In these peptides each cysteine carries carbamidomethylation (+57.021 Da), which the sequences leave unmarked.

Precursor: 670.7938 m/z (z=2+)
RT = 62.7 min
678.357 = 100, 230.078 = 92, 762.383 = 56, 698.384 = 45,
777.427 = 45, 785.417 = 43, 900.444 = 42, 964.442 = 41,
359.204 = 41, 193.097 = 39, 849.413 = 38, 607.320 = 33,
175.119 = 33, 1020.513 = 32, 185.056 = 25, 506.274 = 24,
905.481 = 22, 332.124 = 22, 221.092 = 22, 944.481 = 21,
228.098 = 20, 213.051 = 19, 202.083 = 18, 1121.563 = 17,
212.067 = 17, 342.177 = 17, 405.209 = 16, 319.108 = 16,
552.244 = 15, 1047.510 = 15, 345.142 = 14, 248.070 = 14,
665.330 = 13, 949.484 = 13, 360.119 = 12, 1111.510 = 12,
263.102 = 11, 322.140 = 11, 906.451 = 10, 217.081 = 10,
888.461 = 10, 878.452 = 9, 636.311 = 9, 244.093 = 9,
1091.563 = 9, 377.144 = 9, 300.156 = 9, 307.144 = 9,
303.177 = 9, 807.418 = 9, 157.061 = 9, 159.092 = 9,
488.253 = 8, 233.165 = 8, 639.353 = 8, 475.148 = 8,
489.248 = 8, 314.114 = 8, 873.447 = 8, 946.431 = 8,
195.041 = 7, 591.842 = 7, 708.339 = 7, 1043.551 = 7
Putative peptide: DNFDSPLM[Oxidation]TER
ID confidence: almost certain, 99%
Alternative assignments: none found
Modified residues: oxidation on M8; Explained intensity: 42%; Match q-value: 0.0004; Observed mass: 1339.573 Da
Explained peaks: [(175.119, "y1"), (202.083, "a2"), (212.067, "b2-H2O"), (213.051, "b2-NH3"), (230.078, "b2"), (360.119, "b3-NH3"), (377.144, "b3"), (405.209, "y3"), (475.148, "b4-NH3"), (552.244, "y4"), (665.330, "y5"), (698.384, "y6-CH4SO"), (762.383, "y6"), (785.417, "y7-CH4SO"), (849.413, "y7"), (900.444, "y8-CH4SO"), (946.431, "y8-H2O"), (964.442, "y8"), (1047.510, "y9-CH4SO"), (1111.510, "y9")]

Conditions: The peptides result from digestion with trypsin. Note that the instrument was Q Exactive.